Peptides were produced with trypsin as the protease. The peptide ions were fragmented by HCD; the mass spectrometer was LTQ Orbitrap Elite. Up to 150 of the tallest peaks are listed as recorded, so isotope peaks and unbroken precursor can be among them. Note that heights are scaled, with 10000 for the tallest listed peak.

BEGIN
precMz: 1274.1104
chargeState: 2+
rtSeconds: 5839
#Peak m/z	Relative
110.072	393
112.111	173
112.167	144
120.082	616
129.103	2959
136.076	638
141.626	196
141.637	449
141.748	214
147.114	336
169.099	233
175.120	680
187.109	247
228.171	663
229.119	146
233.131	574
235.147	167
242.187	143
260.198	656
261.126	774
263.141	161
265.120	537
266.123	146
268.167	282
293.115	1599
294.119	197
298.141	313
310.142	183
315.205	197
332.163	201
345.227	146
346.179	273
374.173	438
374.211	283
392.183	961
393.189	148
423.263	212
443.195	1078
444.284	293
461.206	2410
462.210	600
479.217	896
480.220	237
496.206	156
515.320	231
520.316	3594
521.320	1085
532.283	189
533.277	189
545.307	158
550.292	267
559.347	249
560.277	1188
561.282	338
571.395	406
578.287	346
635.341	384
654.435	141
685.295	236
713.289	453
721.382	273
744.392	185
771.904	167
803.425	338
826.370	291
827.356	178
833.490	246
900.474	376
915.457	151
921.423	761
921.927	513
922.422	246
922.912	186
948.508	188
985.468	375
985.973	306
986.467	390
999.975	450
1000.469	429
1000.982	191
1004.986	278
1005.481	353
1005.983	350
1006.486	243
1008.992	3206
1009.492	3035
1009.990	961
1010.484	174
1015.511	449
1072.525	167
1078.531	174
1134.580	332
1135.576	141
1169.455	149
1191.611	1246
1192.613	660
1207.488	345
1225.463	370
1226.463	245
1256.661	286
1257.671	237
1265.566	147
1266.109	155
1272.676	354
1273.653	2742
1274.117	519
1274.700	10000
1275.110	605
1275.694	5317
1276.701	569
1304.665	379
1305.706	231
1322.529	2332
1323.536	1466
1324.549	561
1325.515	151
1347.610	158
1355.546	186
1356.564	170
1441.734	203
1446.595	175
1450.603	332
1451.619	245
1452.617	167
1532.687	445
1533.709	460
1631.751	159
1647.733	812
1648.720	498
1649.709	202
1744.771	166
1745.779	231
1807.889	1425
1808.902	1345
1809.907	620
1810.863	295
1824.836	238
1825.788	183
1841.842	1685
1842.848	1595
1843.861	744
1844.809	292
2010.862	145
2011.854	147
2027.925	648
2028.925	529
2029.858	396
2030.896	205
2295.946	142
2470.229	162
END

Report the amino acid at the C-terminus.
Lysine [K].

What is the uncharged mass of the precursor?
Mass (neutral) 2546.206 Da, computed as (m/z − 1.00728) × 2.

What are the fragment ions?
* 147.114 = y1
* 260.198 = y2
* 423.263 = y3
* 520.316 = y4
* 635.341 = y5
* 1532.687 = y13
* 1647.733 = y14
* 1744.771 = y15
* 1841.842 = y16
* 921.423 = y16^2
* 985.468 = y17^2
* 1078.531 = y19^2
* 293.115 = b2
* 392.183 = b3
* 479.217 = b4
* 578.287 = b5
* 803.425 = b7
* 900.474 = b8
* 1015.511 = b9
* 1072.525 = b10
* 2027.925 = b18
* 129.103 = y1-18
* 242.187 = y2-18
* 1824.836 = y16-17
* 374.173 = b3-18
* 461.206 = b4-18
* 560.277 = b5-18
* 2010.862 = b18-17
* 265.120 = a2
* 550.292 = a5
* 1274.117 = precursor^2
* 169.099 = int VS-18
* 187.109 = int VS
* 228.171 = int VK
* 229.119 = int LD
* 233.131 = int PY-28
* 235.147 = int YV-28
* 261.126 = int PY
* 263.141 = int YV
* 310.142 = int PPN[Deamidated]
* 315.205 = int SVK
* 374.211 = int PYI
* 496.206 = int PPN[Deamidated]GE
* 136.076 = imm. Y
* 266.123 = a2 13C
* 294.119 = b2 13C
* 393.189 = b3 13C
* 462.210 = b4-18 13C
* 480.220 = b4 13C
* 521.320 = y4 13C
* 561.282 = b5-18 13C
* 921.927 = y16^2 13C
* 922.422 = y16^2 13C2
* 985.973 = y17^2 13C
* 986.467 = y17^2 13C2
* 1745.779 = y15 13C
* 1842.848 = y16 13C
* 1843.861 = y16 13C2
* 2011.854 = b18-17 13C
* 2028.925 = b18 13C

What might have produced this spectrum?
EYVSVKPPN[Deamidated]GESC[Carbamidomethyl]STYLDPYIK (confidence 0.98)

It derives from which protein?
Pleiotropic ABC efflux transporter of multiple drugs CDR1 (CDR1, Q5ANA3), residues 1406 to 1427.

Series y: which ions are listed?
y1, y2, y3, y4, y5, y13, y14, y15, y16, y17 and y19.